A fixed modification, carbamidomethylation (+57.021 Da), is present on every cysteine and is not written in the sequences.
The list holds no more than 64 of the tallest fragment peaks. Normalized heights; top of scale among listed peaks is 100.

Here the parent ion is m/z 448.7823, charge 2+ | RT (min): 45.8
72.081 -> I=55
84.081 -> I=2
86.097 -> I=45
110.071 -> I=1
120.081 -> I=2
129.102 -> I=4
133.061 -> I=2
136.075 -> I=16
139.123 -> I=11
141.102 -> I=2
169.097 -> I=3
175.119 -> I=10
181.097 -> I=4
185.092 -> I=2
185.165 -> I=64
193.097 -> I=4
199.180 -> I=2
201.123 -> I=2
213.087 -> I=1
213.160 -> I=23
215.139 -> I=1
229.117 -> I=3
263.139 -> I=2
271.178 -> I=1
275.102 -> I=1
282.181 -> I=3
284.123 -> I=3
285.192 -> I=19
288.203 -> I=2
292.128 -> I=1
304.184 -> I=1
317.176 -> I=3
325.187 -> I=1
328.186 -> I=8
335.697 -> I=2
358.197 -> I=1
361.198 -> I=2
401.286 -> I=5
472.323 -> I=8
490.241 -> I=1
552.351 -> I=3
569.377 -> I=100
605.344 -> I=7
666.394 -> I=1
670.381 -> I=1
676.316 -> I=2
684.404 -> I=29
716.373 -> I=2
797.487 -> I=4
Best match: VLDPALLR - 0.99
PTMs: none
Monoisotopic mass: 895.5491 Da
Mass error: +1.1 ppm
Bond coverage: 7 of 7
Source protein: 26S proteasome regulatory subunit 6A (SMACR_07333, A0A8S8ZH55)
Measured neutral mass: 895.550 Da
Cleavage: one end was not made by the enzyme
Peak assignments: {"72.081": "imm. V", "86.097": "imm. L/I", "141.102": "int PA-CO", "169.097": "int PA", "175.119": "y(1)", "185.092": "int DP-CO", "185.165": "a(2)", "201.123": "int LD-CO", "213.087": "int DP", "213.160": "b(2)", "229.117": "int LD", "271.178": "y(2)-NH3", "282.181": "int PAL", "284.123": "int DPA", "285.192": "y(5)++", "288.203": "y(2)", "328.186": "b(3)", "401.286": "y(3)", "472.323": "y(4)", "552.351": "y(5)-NH3", "569.377": "y(5)", "666.394": "y(6)-H2O", "684.404": "y(6)", "797.487": "y(7)"}

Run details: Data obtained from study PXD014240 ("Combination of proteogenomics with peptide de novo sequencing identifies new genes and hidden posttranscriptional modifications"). Sample source (organism): Sordaria macrospora. The sample: strain: R19027 (wild type); genotype: wild type; genome: PRJNA391581; material: mycelium; time: 7 days; medium: BMM liquid medium; method: trypsin digestion, pH 8. The digest was prepared with trypsin.